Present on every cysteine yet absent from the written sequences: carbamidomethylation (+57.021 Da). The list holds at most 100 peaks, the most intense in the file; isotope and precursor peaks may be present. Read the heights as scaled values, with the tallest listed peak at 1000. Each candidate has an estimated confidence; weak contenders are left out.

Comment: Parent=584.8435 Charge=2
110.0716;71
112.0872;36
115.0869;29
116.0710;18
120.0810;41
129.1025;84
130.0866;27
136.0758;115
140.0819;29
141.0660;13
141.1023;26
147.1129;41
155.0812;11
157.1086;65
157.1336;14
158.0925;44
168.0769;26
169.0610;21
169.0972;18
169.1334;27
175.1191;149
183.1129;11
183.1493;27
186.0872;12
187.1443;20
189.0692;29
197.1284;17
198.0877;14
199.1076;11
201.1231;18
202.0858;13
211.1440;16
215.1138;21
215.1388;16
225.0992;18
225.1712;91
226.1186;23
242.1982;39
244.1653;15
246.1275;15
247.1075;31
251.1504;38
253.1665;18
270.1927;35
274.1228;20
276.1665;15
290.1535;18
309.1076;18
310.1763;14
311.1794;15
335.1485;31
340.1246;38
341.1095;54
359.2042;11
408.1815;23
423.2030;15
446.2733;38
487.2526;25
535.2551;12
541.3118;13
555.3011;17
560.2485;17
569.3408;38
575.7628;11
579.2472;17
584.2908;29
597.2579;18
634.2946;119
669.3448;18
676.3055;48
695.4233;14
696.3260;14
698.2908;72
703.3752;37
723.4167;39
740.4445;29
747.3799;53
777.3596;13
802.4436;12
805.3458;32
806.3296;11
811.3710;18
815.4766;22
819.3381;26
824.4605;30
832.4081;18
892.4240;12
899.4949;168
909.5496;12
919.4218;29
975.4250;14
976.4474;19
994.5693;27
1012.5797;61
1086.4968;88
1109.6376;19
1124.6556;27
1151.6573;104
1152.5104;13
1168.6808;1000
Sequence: RIPVGAETLGR (0.99)
Modified residues: none | Chemical formula: C50H89N17O15 | Monoisotopic mass: 1167.6724 Da | Bonds covered: 7 of 10 | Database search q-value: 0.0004 | Observed mass: 1167.672 Da | Peptide ends: one end was not made by the enzyme | Order not fixed by the main ion series: G5-E7, L9-G10
Peaks accounted for:
- y1, 175.1191
- y4, 446.2733
- y7, 703.3752
- y8, 802.4436
- y9, 899.4949
- y10, 1012.5797
- b2, 270.1927
- b7, 723.4167
- b8, 824.4605
- b10, 994.5693
- y1-H2O, 157.1086
- y1-NH3, 158.0925
- y2-NH3, 215.1138
- b2-NH3, 253.1665
- a2, 242.1982
- a7, 695.4233
- parent, 1168.6808
- R-NH3 immonium, 112.0872

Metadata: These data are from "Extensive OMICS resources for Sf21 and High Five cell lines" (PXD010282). Organisms in this study: Spodoptera frugiperda and Trichoplusia ni. Experimental condition: strain: Sf21; material: cells; extract: tryptic peptides, high pH reversed-phase prefractionated; method: MaxQuant Andromeda peak list, HCD FTMS. Peptides were generated by digestion with trypsin. Fragment m/z values are singly charged equivalents where a charge could be assigned, and as recorded otherwise.